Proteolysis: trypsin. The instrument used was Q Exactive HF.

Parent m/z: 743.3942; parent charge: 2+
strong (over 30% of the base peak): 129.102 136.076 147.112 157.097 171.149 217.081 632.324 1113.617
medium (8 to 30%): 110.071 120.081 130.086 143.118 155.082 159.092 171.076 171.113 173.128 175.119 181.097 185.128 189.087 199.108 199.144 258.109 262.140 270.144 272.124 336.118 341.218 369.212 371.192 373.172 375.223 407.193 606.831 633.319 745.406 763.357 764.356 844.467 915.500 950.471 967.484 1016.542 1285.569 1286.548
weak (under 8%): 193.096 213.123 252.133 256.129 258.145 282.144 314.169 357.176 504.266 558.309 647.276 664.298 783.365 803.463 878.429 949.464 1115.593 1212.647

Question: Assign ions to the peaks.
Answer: y1 (147.112) | y2 (262.140) | y3 (375.223) | y4 (504.266) | y6 (632.324) | y7 (745.406) | y11 (1113.617) | b2 (157.097) | b3 (272.124) | b4 (373.172) | y1-NH3 (130.086) | a2 (129.102) | int PTA-H2O (252.133) | int GAE (258.109) | int PTA (270.144) | int AVLG (341.218) | int PTAV (369.212)

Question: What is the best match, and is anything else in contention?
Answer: GVDTPTAVLGAEIDK
Probability: 0.99
Competing matches: none close
Further peaks fit a co-eluting peptide: VVDGYSVVQEMEK (2+), giving b2 (199.144) | b3 (314.169) | b4 (371.192) | y3 (407.193) | y5 (664.298) | y8 (949.464)